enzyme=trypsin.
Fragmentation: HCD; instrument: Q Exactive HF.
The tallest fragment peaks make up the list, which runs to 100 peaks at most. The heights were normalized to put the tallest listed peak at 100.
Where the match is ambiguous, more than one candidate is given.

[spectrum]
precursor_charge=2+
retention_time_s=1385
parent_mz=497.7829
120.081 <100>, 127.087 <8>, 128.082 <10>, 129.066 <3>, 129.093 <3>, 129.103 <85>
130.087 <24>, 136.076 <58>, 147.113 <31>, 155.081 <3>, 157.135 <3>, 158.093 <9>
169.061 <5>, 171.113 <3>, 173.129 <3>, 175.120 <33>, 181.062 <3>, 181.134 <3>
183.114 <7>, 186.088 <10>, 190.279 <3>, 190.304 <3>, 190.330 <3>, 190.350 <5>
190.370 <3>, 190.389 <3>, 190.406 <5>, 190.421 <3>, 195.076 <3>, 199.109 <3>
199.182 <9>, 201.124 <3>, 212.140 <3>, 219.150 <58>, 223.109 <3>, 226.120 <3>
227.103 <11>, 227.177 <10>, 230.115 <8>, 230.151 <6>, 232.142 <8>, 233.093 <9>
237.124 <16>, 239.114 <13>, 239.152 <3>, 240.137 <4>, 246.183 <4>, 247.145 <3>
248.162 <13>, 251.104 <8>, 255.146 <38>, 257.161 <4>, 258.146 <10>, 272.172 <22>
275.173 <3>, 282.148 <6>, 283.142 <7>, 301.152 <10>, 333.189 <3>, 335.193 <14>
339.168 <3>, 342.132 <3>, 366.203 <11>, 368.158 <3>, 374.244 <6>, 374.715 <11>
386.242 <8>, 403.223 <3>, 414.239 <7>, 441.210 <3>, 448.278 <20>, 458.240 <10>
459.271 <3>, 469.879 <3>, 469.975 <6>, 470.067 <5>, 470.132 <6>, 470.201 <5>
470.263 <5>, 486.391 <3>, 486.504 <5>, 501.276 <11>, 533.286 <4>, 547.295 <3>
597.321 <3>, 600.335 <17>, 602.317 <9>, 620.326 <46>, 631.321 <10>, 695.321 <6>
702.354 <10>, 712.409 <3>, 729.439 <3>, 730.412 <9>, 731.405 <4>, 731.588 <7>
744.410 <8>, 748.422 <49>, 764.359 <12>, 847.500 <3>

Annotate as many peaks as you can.
147.11 is y1 +K | 248.16 is y2 +T | 335.19 is y3 +S | 448.28 is y4 +I | 620.33 is y6 +GD | 748.42 is y7 +K | 374.72 is y7^2 | 247.15 is b2 +FV | 547.30 is b5 +KGD | 129.10 is y1-18 | 130.09 is y1-17 | 230.15 is y2-18 | 602.32 is y6-18 | 730.41 is y7-18 | 366.20 is y7-17^2 | 219.15 is a2 | 301.15 is internal-KGD | 414.24 is internal-KGDI | 120.08 is Imm-F

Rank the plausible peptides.
* FVKGDISTK [99%]